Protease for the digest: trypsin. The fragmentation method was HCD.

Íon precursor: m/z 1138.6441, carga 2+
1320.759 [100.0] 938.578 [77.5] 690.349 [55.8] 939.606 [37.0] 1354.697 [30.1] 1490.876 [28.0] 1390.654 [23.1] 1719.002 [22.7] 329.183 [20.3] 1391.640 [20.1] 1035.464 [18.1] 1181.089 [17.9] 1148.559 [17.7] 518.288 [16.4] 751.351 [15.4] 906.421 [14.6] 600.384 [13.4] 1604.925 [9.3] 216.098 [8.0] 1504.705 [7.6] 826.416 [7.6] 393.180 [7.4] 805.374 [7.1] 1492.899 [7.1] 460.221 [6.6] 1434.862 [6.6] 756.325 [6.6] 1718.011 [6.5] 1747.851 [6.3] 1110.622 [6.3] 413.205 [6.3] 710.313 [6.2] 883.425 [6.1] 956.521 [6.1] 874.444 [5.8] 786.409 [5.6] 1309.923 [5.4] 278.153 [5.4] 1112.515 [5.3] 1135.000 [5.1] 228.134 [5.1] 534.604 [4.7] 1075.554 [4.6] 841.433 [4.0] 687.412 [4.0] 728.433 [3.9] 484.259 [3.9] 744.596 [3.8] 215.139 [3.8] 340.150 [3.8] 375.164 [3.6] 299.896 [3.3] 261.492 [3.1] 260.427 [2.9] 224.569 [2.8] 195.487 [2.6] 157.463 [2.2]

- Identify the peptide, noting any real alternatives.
  TNLMVNLGIPLGDPLQPTRVK
P(correct): 99%

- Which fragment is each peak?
  216.10 → b2
329.18 → b3
460.22 → b4
600.38 → y5
728.43 → y6
786.41 → b7
826.42 → b8-NH3
938.58 → y8
956.52 → b9
1110.62 → y10
1320.76 → y12
1490.88 → y14
1718.01 → y16

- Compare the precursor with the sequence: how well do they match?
  The calculated m/z comes out at 1138.6434, for an error of +0.6 ppm.

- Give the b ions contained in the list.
  b2, b3, b4, b7 and b9.

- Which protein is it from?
  Centromere protein C (CENPC, Q03188), residues 808 to 828.